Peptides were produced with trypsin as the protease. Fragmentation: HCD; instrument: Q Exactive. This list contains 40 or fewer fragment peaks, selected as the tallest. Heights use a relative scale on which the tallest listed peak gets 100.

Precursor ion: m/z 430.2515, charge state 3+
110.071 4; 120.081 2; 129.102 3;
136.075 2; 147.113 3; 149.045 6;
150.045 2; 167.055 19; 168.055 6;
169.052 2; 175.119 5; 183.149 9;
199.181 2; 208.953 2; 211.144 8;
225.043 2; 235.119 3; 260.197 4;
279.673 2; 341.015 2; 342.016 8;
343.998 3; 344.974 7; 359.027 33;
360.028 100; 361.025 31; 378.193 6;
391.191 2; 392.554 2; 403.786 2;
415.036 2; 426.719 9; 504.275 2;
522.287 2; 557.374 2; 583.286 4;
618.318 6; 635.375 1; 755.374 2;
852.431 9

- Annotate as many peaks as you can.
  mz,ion
175.119,y1
391.191,y3
504.275,y4
618.318,y5
755.374,y6
378.193,y6++
852.431,y7
426.719,y7++
392.554,y10+++
211.144,b2
183.149,a2
110.071,imm(H)

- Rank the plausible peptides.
  LPLLPHNLTDR, probability 99%